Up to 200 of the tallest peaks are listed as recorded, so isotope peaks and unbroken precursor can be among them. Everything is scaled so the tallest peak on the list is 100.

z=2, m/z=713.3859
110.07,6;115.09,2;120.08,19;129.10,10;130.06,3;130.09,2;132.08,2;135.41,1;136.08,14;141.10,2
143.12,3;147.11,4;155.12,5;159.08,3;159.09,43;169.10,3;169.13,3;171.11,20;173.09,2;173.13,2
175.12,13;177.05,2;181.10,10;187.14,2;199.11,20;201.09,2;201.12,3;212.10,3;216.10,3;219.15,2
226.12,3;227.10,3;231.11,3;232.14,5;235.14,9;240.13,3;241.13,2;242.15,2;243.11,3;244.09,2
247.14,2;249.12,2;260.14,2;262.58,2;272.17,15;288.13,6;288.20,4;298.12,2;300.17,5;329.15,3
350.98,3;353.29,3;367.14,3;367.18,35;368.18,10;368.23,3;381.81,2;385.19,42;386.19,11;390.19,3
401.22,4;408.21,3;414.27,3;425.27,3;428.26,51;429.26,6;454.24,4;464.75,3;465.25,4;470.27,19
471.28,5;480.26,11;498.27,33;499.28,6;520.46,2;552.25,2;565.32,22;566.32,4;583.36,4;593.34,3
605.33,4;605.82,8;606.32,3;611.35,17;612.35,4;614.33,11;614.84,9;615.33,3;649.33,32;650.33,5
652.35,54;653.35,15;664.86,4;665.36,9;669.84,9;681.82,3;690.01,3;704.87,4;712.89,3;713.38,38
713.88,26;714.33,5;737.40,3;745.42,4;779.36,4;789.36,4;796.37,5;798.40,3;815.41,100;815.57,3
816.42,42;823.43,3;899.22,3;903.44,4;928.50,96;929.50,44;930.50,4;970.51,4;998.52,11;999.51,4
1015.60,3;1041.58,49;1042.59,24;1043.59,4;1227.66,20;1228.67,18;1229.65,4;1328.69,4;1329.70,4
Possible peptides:
* PTWLLYSHPVGR, probability 99%
Monoisotopic mass: 1424.7565 Da
Precursor mass error: +0.5 ppm
Cleavages seen: 10 of 11
Protein match: Sialidase-4 (NEU4, Q8WWR8)
Species: Homo sapiens
Neutral mass: 1424.757 Da
Order taken from the database: P9-V10
Identified fragments: 110.07 [immonium H], 136.08 [immonium Y], 159.09 [immonium W], 171.11 [a2], 175.12 [y1], 181.10 [b2-18], 199.11 [b2], 232.14 [y2], 260.14 [int TW-28], 272.17 [int WL-28], 288.13 [int TW], 300.17 [int WL], 367.18 [b3-18], 368.18 [b3-18+i], 385.19 [b3], 386.19 [b3+i], 401.22 [int TWL], 408.21 [y7(2+)], 428.26 [y4], 429.26 [y4+i], 464.75 [y8(2+)], 470.27 [a4], 471.28 [a4+i], 480.26 [b4-18], 498.27 [b4], 499.28 [b4+i], 565.32 [y5], 583.36 [a5], 593.34 [b5-18], 605.33 [y10-18(2+)], 605.82 [y10-17(2+)], 611.35 [b5], 612.35 [b5+i], 614.33 [y10(2+)], 614.84 [y10(2+)+i], 615.33 [y10(2+)+2i], 652.35 [y6], 653.35 [y6+i], 664.86 [y11(2+)], 704.87 [parent-17(2+)], 713.38 [parent(2+)], 713.88 [parent(2+)+i], 798.40 [y7-17], 815.41 [y7], 816.42 [y7+i], 928.50 [y8], 929.50 [y8+i], 930.50 [y8+2i], 1041.58 [y9], 1042.59 [y9+i], 1043.59 [y9+2i], 1227.66 [y10]

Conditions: Species of origin: Homo sapiens. Fragmentation method: HCD.